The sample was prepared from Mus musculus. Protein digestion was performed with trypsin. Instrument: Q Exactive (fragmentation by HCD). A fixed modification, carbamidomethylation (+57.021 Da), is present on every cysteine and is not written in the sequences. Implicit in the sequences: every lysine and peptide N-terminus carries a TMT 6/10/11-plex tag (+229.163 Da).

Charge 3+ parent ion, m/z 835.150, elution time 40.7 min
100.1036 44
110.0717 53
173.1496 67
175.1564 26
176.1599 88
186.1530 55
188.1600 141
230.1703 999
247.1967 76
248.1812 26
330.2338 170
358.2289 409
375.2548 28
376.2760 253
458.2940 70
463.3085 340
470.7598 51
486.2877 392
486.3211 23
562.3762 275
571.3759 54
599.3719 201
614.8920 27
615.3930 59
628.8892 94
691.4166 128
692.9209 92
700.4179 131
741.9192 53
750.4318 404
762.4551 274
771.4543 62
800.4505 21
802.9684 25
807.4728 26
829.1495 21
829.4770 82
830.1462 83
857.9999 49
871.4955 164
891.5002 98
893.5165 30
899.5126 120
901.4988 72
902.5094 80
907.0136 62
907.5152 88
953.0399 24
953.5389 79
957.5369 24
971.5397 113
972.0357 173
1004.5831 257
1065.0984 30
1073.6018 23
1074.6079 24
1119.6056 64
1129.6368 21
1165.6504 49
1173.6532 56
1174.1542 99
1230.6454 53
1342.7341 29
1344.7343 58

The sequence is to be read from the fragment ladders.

The uncharged mass of the precursor at m/z 835.150 (3+) is 2502.428 Da.

y series, C-terminal end first, starting from the mass of water plus a proton (19.018):
y1 376.2760: +357.2582 = K(+229.16)
y2 463.3085: +87.0325 = S
y3 562.3762: +99.0677 = V
y4 691.4166: +129.0404 = E
y5 762.4551: +71.0385 = A
y6 891.5002: +129.0451 = E
y7 1004.5831: +113.0829 = L/I
y8 1119.6056: +115.0225 = D
The gap from the last y ion to the whole peptide (MH+) is 1383.83, which corresponds to an unresolved gap

b ladder (N-terminus first), start = proton (1.007):
b1 358.2289: +357.2216 = Q with the terminal +229.16
b2 486.2877: +128.0588 = Q
b3 599.3719: +113.0842 = L/I
b4 700.4179: +101.0460 = T
b5 771.4543: +71.0364 = A
b6 899.5126: +128.0583 = Q

Across the two ladders, b 899.5126 to the complement of y 1119.6056: 485.32 = tentatively K(+229.16) + Q, order unknown

From these steps alone: QQLTAQ[gap 485.32]DLEAEVSK. L = Leu or Ile.

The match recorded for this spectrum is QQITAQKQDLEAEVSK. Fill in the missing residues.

K[+229.1629]Q accounts for the 485.32 gap (calc. 485.316).
Total: 2502.426 Da calculated, 2502.428 Da from the precursor.

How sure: confident, 99%
Peak labels: 376.2760 [y1], 463.3085 [y2], 562.3762 [y3], 691.4166 [y4], 762.4551 [y5], 891.5002 [y6], 1004.5831 [y7], 1119.6056 [y8], 802.9684 [y10^2], 902.5094 [y12^2], 953.0399 [y13^2], 1073.6018 [y15^2], 358.2289 [b1], 486.2877 [b2], 599.3719 [b3], 700.4179 [b4], 771.4543 [b5], 899.5126 [b6], 628.8892 [b7^2], 692.9209 [b8^2], 750.4318 [b9^2], 871.4955 [b11^2], 907.0136 [b12^2], 971.5397 [b13^2], 1230.6454 [y9-17], 857.9999 [y11-18^2], 893.5165 [y12-18^2], 1065.0984 [y15-17^2], 741.9192 [b9-17^2], 330.2338 [a1], 458.2940 [a2], 571.3759 [a3], 829.1495 [precursor-18^3], 829.4770 [precursor-17^3], 486.3211 [internal QK], 230.1703 [cleaved tag], 907.5152 [b12^2 iso1], 972.0357 [b13^2 iso1]